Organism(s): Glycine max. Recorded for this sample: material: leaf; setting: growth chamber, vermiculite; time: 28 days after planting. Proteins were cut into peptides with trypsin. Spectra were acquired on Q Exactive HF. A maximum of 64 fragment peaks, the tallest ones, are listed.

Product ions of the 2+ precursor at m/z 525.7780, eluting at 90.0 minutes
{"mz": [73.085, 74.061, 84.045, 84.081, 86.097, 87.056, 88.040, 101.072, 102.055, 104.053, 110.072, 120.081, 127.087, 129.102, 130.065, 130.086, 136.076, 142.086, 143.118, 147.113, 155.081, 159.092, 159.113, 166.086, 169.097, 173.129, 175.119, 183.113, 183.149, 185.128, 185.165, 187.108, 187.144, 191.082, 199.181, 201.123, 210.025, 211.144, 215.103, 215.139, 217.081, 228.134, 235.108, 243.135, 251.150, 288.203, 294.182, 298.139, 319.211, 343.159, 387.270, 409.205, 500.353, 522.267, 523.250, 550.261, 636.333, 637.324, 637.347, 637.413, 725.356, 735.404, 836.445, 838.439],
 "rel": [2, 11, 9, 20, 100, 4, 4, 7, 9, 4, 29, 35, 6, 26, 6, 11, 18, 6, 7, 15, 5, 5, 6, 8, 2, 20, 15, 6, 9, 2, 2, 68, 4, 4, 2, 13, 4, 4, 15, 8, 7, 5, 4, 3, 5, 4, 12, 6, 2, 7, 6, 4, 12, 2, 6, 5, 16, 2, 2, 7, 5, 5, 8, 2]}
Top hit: DVTVLNDFK (99%)
Mods: none | Molecular formula: C47H75N11O16 | Monoisotopic mass: 1049.5393 Da | Matched intensity: 62% | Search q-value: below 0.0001 | Observed mass: 1049.541 Da
Fragment assignments:
74.061 → imm T
84.081 → imm K-NH3
86.097 → imm L/I
87.056 → imm N
88.040 → a1
120.081 → imm F
129.102 → y1-H2O
130.086 → y1-NH3
147.113 → y1
173.129 → int VT-CO
183.113 → int VT-H2O
187.108 → a2
201.123 → int VT
215.103 → b2
228.134 → int LN
294.182 → y2
298.139 → b3-H2O
343.159 → int LND
409.205 → y3
523.250 → y4
636.333 → y5
735.404 → y6
836.445 → y7